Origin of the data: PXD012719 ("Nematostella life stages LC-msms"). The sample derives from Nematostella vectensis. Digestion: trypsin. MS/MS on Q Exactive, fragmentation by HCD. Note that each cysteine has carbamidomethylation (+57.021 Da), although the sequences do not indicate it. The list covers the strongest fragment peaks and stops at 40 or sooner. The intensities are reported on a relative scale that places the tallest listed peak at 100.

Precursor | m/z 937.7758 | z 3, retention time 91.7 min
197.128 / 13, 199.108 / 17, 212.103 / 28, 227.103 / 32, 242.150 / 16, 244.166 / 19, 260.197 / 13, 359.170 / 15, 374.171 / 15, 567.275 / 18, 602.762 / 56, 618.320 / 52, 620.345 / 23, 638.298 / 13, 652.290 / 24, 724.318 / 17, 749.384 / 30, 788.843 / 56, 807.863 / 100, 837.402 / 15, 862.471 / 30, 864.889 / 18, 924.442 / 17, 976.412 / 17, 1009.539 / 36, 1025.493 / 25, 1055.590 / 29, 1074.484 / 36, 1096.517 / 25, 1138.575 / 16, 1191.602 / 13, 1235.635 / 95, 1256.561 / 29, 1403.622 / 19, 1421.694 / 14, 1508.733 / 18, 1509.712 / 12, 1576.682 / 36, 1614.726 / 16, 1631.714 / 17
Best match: AAVENGCHHLDVSGEPEFLETMQLK, probability 99%
Formula: C120H187N33O41S2; Monoisotopic mass: 2810.3004 Da; Matched intensity: 56%; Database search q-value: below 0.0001; Observed mass: 2810.306 Da; Residues the ladder does not order: A1-V3, E4-H9, L10-D11, T21-Q23, L24-K25
Fragment assignments:
* 1235.64 = y10
* 788.84 = b15^2
* 602.76 = b11^2
* 618.32 = y10^2
* 1009.54 = y8
* 1576.68 = b15
* 227.10 = int. EP
* 749.38 = y6
* 862.47 = y7
* 652.29 = b12^2
* 620.35 = y5
* 1508.73 = y13
* 976.41 = b9
* 724.32 = b14^2
* 199.11 = int. EP-CO
* 242.15 = b3
* 1138.58 = y9
* 374.17 = int. PEF
* 1421.69 = y12
* 260.20 = y2